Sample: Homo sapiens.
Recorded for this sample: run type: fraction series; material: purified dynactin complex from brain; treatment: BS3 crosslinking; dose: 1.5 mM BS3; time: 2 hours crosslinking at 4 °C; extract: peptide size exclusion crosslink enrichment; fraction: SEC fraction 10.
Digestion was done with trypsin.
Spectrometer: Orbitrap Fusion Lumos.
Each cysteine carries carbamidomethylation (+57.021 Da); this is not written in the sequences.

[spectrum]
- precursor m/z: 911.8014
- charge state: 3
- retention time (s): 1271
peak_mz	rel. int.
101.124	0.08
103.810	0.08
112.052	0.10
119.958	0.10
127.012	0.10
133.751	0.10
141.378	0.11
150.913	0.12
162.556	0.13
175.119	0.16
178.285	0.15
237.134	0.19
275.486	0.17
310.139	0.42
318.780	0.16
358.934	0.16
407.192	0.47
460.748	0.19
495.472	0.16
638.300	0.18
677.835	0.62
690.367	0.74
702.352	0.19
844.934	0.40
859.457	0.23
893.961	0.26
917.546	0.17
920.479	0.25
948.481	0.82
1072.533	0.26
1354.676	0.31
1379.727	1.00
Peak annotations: 175.119: y(1), 702.352: y(7), 1072.533: y(11), 1379.727: y(14), 690.367: y(14) 2+, 844.934: y(17) 2+, 237.134: b(2), 948.481: b(8), 1354.676: b(12), 677.835: b(12) 2+, 407.192: y(9)-NH3 2+, 920.479: a(8), 310.139: int PPD
Best hit: VHYARPSHPPPDPPILEGAVGGNEAR, 0.90
PTMs: none; Share of listed intensity explained: 68%; Bond coverage: 7 of 25; Source protein: GTPase-activating protein and VPS9 domain-containing protein 1 (GAPVD1, Q14C86); Protein positions: 845-870; Measured neutral mass: 2732.382 Da